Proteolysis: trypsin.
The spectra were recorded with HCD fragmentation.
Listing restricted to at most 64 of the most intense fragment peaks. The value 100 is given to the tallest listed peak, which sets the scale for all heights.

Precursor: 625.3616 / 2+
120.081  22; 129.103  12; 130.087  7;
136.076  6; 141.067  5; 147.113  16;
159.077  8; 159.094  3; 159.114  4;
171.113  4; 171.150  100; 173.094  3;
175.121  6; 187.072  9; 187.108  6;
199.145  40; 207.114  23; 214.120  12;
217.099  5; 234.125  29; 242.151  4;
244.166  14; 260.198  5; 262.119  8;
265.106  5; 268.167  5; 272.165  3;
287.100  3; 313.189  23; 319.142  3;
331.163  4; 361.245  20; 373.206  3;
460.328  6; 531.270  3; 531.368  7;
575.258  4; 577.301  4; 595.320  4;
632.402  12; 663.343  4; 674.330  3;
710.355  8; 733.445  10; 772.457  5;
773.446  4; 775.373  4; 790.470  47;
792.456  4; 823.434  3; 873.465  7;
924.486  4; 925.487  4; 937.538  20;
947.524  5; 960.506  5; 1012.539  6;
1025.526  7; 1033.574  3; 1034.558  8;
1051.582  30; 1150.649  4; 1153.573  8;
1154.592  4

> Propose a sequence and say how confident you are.
VVNFGTTAVTLK - 98%

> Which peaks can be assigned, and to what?
147.113 y1 +K
260.198 y2 +L
361.245 y3 +T
632.402 y6 +TAV
733.445 y7 +T
790.470 y8 +G
937.538 y9 +F
1051.582 y10 +N
1150.649 y11 +V
199.145 b2 +VV
313.189 b3 +N
129.103 y1-H2O
130.087 y1-NH3
772.457 y8-H2O
773.446 y8-NH3
1033.574 y10-H2O
1034.558 y10-NH3
171.150 a2
141.067 GT-H2O internal
159.077 GT internal
171.113 AV internal
173.094 TA internal
214.120 VN internal
234.125 NF-CO internal
262.119 NF internal
319.142 NFG internal
331.163 GTTA internal
120.081 immonium F

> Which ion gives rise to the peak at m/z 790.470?
m/z: 790.470 | Ion: y8 | Description: the last 8 residues (GTTAVTLK), charge 1+

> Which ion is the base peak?
Identity of m/z 171.150: a2 - the first 2 residues (VV), charge 1+, minus CO.